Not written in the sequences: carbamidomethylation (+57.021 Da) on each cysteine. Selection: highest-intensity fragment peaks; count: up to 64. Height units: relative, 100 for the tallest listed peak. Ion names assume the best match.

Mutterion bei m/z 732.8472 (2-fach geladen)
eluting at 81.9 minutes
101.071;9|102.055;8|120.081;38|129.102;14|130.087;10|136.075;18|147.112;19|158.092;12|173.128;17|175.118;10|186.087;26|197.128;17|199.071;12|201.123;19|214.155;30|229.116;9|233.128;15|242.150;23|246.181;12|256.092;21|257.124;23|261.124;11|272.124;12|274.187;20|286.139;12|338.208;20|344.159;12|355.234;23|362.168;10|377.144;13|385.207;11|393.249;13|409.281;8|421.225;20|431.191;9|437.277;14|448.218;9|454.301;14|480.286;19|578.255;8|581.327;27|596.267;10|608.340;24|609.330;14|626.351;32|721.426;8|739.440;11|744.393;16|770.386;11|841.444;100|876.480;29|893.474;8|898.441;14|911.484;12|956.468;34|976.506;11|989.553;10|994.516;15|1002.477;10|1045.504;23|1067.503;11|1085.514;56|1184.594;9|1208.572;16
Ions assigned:
y1 +R: 175.118
y2 +V: 274.187
y6: 770.386
y7 +Q: 898.441
y8 +F: 1045.504
y9 +Y: 1208.572
b2 +NA: 186.087
b3 +A: 257.124
a2: 158.092
imm(Q): 101.071
imm(F): 120.081
imm(Y): 136.075
Suggested sequence: NAAYFQFFSDVR (confidence 99%)
Modifications: none | Chemical formula: C69H93N17O19 | Theoretical neutral mass: 1463.6834 Da | Precursor error: -2.4 ppm | Cleavages seen: 7 of 11 | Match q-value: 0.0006 | Source protein: Plectin (PLEC, Q15149) | Protein positions: 858-869 | Neutral mass: 1463.680 Da | Order taken from the database: N1-A2, F7-D10

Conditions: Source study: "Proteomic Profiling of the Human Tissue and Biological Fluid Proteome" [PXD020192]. organism=Homo sapiens. The sample: material: medulla oblongata; clinical group: normal. Digested with trypsin. Run on Q Exactive HF, fragmented with HCD.